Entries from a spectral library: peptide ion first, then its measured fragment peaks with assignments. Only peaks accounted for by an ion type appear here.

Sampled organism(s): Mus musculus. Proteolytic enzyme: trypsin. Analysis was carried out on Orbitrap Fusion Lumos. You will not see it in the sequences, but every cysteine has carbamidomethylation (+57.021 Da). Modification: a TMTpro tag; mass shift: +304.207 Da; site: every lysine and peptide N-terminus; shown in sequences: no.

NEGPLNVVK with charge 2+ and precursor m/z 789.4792
284.124 | 61 [EGP internal]; 305.214 | 573 [cleaved tag]; 391.262 | 91 [a1+]; 419.257 | 486 [b1+]; 451.319 | 1000 [y1+]; 520.305 | 194 [a2+]; 548.299 | 336 [b2+]; 550.387 | 322 [y2+]; 605.321 | 319 [b3+]; 649.456 | 191 [y3+]
702.375 | 92 [b4+]; 763.499 | 86 [y4+]; 787.460 | 98 [a5+]; 815.455 | 221 [b5+]; 901.504 | 66 [a6+]; 929.499 | 499 [b6+]; 973.633 | 114 [y6+]; 1028.568 | 364 [b7+]; 1030.658 | 126 [y7+]; 1127.631 | 119 [b8+]
1159.697 | 75 [y8+]
ID confidence: 0.99

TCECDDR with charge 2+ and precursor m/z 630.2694
112.087 | 99 [imm. R-NH3]; 157.108 | 60 [y1-H2O+]; 158.092 | 122 [y1-NH3+]; 175.119 | 959 [y1+]; 272.135 | 36 [y2-H2O+]; 273.119 | 69 [y2-NH3+]; 290.146 | 1000 [y2+]; 305.214 | 68 [cleaved tag]; 388.146 | 84 [y3-NH3+]; 391.092 | 34 [CDD internal]
405.173 | 49 [y3+]; 406.261 | 105 [b1+]; 565.203 | 160 [y4+]; 667.339 | 43 [a3+]; 694.245 | 49 [y5+]; 695.334 | 172 [b3+]; 854.274 | 58 [y6+]; 970.390 | 214 [b5+]; 1259.529 | 881 [precursor+]
ID confidence: 0.99

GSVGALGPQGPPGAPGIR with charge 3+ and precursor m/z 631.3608
155.081 | 151 [GP internal]; 158.092 | 23 [y1-NH3+]; 175.119 | 184 [y1+]; 186.087 | 20 [QG internal]; 198.123 | 55 [PQ-CO internal]; 226.118 | 232 [PQ internal]; 252.134 | 29 [GPP internal]; 283.139 | 155 [GPQ internal]; 305.214 | 92 [cleaved tag]; 323.171 | 43 [PPGA internal]
328.194 | 28 [y3-NH3+]; 334.198 | 95 [y7++]; 340.161 | 47 [GPQG internal]; 362.235 | 56 [b1+]; 380.192 | 41 [PQGP internal]; 421.272 | 28 [a2+]; 425.250 | 160 [y4-NH3+]; 431.257 | 22 [b2-H2O+]; 442.277 | 219 [y4+]; 449.267 | 127 [b2+]
513.313 | 59 [y5+]; 515.277 | 40 [y11-NH3++]; 520.340 | 46 [a3+]; 523.791 | 28 [y11++]; 548.336 | 134 [b3+]; 570.335 | 154 [y6+]; 587.347 | 24 [b4-H2O+]; 605.357 | 507 [b4+]; 648.399 | 236 [a5+]; 650.361 | 26 [y7-NH3+]
667.388 | 557 [y7+]; 676.394 | 902 [b5+]; 747.414 | 73 [y8-NH3+]; 761.482 | 91 [a6+]; 764.440 | 1000 [y8+]; 789.477 | 311 [b6+]; 804.434 | 45 [y9-NH3+]; 821.461 | 841 [y9+]; 846.499 | 443 [b7+]; 932.492 | 165 [y10-NH3+]
949.520 | 122 [y10+]; 1046.572 | 140 [y11+]; 1103.594 | 123 [y12+]; 1128.631 | 20 [b10+]; 1216.679 | 18 [y13+]
ID confidence: 0.99